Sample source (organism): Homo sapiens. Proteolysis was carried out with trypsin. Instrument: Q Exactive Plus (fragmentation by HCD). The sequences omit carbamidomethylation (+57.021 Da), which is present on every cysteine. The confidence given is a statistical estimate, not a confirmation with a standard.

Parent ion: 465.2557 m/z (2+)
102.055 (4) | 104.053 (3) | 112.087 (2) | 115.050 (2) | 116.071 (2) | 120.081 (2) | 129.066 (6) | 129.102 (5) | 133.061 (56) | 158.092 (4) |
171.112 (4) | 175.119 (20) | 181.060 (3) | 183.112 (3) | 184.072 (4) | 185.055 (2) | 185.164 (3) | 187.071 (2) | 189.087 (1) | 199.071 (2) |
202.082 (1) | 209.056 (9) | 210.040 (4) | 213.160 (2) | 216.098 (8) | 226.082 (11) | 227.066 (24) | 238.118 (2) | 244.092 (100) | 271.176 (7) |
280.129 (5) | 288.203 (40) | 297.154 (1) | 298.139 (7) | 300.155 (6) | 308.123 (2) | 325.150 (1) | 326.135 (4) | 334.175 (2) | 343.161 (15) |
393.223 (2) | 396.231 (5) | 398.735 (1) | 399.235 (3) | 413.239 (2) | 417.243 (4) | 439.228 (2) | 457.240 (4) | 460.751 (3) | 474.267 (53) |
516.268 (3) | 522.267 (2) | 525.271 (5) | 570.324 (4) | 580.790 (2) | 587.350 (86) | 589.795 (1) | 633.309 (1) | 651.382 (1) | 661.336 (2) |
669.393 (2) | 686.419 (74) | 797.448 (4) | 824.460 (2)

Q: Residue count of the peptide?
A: Length: 8 residues.

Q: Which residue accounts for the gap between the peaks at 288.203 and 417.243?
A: The peaks are 129.040 apart, matching glutamate (E) with residue mass 129.043.

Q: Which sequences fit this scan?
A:
1. DQVLGELR: 0.99

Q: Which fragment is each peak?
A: 244.092 [b2], 587.350 [y5], 686.419 [y6], 474.267 [y4], 288.203 [y2], 227.066 [b2-NH3], 175.119 [y1], 343.161 [b3], 226.082 [b2-H2O], 216.098 [a2], 271.176 [y2-NH3], 300.155 [int. LGE], 417.243 [y3], 457.240 [y4-NH3], 326.135 [b3-NH3], 797.448 [y7-NH3], 102.055 [immonium E], 570.324 [y5-NH3], 158.092 [y1-NH3], 171.112 [int. LG], 185.164 [int. VL-CO], 399.235 [y3-H2O], 669.393 [y6-NH3], 112.087 [immonium R-NH3], 187.071 [int. GE], 213.160 [int. VL], 413.239 [int. LGEL], 325.150 [b3-H2O], 398.735 [y7-H2O++]

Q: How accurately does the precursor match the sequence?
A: Referenced to the computed m/z of 465.2562, the error is -1.0 ppm.

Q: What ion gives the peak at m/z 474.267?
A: The peak at m/z 474.267 belongs to y4, i.e. the last 4 residues (GELR), charge 1+.

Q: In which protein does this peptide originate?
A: Zinc finger HIT domain-containing protein 2 (ZNHIT2, Q9UHR6), residues 48 to 55.

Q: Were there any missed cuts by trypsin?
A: No missed sites.